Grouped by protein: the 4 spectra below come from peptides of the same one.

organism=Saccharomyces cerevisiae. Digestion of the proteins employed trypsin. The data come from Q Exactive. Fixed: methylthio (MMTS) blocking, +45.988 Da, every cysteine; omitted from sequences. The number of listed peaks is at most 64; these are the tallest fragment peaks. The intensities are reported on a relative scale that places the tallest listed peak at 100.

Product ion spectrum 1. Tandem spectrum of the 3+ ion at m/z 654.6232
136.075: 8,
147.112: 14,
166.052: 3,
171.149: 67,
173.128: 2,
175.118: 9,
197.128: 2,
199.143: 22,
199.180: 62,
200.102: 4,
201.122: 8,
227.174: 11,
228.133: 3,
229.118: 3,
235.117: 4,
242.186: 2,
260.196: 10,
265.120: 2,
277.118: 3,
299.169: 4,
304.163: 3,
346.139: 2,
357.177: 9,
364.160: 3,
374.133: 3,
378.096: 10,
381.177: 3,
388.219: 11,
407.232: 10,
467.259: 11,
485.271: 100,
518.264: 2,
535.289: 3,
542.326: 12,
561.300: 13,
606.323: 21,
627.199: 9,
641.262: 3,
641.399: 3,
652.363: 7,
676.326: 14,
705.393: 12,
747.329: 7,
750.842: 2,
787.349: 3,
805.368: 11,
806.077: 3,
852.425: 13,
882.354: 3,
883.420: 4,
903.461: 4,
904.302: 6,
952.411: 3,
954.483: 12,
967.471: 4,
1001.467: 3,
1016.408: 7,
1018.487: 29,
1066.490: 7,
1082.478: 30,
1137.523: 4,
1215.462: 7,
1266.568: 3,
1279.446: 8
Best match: VVCNPHEYNIM[Oxidation]DPPSGK
Posterior probability: 99%
Competing matches: none in contention
Peak labels: 147.112 y1, 388.219 y4, 485.271 y5, 747.329 y7, 1137.523 y10, 1266.568 y11, 750.842 y13 2+, 882.354 y15 2+, 199.143 b2, 467.259 y5-H2O, 171.149 a2, 364.160 int PHE, 641.262 int PHEYN, 136.075 immonium Y

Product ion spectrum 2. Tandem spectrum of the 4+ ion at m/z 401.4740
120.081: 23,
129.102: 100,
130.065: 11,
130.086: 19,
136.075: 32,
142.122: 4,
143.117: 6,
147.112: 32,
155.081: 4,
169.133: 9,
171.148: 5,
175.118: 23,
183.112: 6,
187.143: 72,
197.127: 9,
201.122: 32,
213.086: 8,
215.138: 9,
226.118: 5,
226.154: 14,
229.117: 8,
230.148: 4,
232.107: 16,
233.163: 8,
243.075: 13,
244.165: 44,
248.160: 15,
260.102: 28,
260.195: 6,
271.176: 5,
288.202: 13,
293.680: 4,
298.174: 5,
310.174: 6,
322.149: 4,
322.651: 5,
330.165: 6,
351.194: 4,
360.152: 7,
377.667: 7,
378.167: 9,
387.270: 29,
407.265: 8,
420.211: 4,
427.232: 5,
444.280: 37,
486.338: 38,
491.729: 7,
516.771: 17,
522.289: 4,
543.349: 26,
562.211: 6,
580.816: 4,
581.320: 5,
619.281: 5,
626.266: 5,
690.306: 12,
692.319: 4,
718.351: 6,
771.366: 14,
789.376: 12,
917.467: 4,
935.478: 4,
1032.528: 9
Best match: TLDIKPGYEDKVPK
Posterior probability: 99%
Competing matches: none in contention
Peak labels: 147.112 y1, 244.165 y2, 293.680 y5 2+, 935.478 y8, 1032.528 y9, 516.771 y9 2+, 580.816 y10 2+, 215.138 b2, 330.165 b3, 129.102 y1-H2O, 130.086 y1-NH3, 226.154 y2-H2O, 917.467 y8-H2O, 197.127 b2-H2O, 187.143 a2, 562.211 int PGYED, 690.306 int PGYEDK, 136.075 immonium Y, 581.320 y10 2+ isotope

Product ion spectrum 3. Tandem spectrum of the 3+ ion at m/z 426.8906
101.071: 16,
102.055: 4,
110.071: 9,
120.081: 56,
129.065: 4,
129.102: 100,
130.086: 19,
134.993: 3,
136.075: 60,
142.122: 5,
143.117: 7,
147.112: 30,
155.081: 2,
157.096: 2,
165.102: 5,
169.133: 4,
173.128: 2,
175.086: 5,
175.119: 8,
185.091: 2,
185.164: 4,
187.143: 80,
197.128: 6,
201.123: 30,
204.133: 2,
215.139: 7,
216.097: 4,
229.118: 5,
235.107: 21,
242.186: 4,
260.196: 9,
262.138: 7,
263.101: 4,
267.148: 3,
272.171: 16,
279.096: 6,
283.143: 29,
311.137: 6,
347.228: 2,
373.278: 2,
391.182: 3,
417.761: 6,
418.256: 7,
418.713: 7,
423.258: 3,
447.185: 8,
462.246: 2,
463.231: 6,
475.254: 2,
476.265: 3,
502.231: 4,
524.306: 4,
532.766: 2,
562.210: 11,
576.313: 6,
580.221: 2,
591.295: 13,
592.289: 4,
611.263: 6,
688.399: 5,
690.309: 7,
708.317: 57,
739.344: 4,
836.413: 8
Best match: TLDIKPGYEDK
Posterior probability: 99%
Competing matches: none in contention
Peak labels: 147.112 y1, 262.138 y2, 391.182 y3, 611.263 y5, 708.317 y6, 836.413 y7, 418.713 y7 2+, 475.254 y8 2+, 532.766 y9 2+, 215.139 b2, 129.102 y1-H2O, 130.086 y1-NH3, 690.309 y6-H2O, 197.128 b2-H2O, 187.143 a2, 447.185 int PGYE, 562.210 int PGYED, 102.055 immonium E, 136.075 immonium Y

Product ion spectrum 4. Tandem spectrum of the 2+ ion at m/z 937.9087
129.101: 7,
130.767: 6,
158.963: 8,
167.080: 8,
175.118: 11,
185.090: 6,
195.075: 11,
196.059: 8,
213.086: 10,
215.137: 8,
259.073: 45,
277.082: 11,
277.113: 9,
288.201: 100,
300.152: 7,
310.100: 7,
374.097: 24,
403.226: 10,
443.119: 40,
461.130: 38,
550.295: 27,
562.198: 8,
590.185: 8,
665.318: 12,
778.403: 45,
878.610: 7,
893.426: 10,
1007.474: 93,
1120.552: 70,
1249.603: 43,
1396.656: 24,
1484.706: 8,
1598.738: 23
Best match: EM[Oxidation]DSFEINDLDFDLR
Posterior probability: 99%
Competing matches: none in contention
Peak labels: 175.118 y1, 288.201 y2, 403.226 y3, 550.295 y4, 665.318 y5, 778.403 y6, 893.426 y7, 1007.474 y8, 1120.552 y9, 1249.603 y10, 1396.656 y11, 1598.738 y13, 277.082 b2, 213.086 b2-CH4SO, 259.073 b2-H2O, 374.097 b3-H2O, 461.130 b4-H2O, 277.113 int FE

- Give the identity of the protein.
  ATP-dependent permease PDR12 (PDR12, Q02785).